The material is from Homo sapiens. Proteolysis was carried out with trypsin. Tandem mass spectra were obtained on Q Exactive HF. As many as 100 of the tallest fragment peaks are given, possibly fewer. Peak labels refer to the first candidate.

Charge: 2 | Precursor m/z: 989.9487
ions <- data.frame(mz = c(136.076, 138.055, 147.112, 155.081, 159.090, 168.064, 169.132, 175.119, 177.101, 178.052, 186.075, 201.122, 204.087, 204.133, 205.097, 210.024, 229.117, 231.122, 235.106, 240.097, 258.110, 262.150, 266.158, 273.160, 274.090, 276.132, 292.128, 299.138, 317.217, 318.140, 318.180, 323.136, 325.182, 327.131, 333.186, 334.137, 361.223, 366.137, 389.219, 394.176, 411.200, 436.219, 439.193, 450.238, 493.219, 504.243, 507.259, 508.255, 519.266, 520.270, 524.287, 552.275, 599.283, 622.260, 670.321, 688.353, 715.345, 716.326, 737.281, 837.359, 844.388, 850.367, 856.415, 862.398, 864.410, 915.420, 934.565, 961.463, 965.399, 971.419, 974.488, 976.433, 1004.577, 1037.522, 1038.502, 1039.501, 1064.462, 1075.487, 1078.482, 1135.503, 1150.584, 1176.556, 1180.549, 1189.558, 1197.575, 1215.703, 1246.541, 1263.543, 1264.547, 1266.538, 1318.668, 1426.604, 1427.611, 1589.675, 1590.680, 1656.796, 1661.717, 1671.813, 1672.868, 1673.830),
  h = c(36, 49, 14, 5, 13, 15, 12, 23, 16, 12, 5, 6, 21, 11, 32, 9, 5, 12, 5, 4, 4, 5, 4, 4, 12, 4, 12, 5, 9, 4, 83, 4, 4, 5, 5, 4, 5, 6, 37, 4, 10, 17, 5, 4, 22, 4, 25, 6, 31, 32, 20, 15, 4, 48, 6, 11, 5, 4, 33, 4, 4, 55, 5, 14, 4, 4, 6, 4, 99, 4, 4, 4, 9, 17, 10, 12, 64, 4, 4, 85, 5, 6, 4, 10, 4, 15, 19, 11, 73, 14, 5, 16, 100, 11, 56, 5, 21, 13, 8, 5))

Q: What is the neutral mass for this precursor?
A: 1977.883 Da, found by subtracting 1.00728 from the m/z and multiplying the difference by 2.

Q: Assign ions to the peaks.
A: y1 175.119, y2 262.150, y3 333.186, y4 493.219, y5 622.260, y6 737.281, y7 850.367, y8 965.399, y9 1064.462, y10 1135.503, y11 1264.547, y12 1427.611, y13 1590.680, y14 1661.717, b2 205.097, b3 318.180, b4 389.219, b5 552.275, b6 715.345, b7 844.388, b8 915.420, y11-H2O 1246.541, a2 177.101, a4 361.223, a5 524.287, int DL-CO 201.122, int DL 229.117, int AY 235.106, int YY-CO 299.138, int YY 327.131, imm Y 136.076

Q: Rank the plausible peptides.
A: GFLAYYQ(+0.98)AVDLDEC(+57.02)ASR (99%)

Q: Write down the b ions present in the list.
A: b2, b3, b4, b5, b6, b7 and b8.